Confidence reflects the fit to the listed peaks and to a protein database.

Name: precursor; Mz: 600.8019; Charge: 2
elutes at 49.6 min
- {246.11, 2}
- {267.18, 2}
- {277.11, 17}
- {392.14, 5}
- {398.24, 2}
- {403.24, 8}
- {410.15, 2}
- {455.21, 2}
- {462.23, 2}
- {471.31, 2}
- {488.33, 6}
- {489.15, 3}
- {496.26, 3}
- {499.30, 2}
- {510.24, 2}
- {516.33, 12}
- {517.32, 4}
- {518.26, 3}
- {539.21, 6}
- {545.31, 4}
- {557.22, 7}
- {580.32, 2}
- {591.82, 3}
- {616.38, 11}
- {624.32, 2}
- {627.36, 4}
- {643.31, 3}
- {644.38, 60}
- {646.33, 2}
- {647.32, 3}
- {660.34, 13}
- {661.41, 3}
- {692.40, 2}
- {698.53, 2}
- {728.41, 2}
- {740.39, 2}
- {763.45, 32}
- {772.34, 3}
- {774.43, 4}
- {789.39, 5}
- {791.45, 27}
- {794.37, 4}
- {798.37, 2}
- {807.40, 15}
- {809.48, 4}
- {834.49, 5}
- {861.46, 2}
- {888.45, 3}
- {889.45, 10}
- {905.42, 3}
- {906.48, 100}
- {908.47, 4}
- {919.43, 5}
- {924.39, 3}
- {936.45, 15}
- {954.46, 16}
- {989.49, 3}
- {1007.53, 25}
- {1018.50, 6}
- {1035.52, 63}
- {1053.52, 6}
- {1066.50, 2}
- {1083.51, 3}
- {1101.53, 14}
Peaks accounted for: 906.48 b7, 1035.52 b8, 644.38 b5, 763.45 a6, 791.45 b6, 1007.53 a8, 277.11 y2-H2O, 954.46 y7, 936.45 y7-H2O, 1101.53 y8, 516.33 b4, 616.38 a5, 889.45 b7-NH3, 403.24 b3, 557.22 y4, 488.33 a4, 1018.50 b8-NH3, 539.21 y4-H2O, 392.14 y3-H2O, 774.43 b6-NH3, 627.36 b5-NH3, 518.26 b8 2+, 1083.51 y8-H2O, 410.15 y3, 398.24 internal RLQ, 499.30 b4-NH3, 798.37 y6
Candidate: VFRLQFDEF (0.99)
Modifications: none
Elemental formula: C58H81N13O15
Theoretical neutral mass: 1199.5975 Da
Matched intensity: 79%
Bond coverage: 8 of 8
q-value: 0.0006
Neutral mass: 1199.589 Da
Order taken from the database: none

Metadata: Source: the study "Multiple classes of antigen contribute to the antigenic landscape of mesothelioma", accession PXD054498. Sample source (organism): Homo sapiens. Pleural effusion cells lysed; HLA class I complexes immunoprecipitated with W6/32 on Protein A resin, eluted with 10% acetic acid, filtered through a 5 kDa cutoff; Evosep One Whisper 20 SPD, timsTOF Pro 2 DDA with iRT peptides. Conditions of this sample: material: pleural effusion cells; clinical group: epithelioid malignant pleural mesothelioma; extract: HLA class I peptides (W6/32 immunoprecipitation). No protease digestion was performed before the peptides were measured. Spectra were acquired on Bruker Daltonics timsTOF series.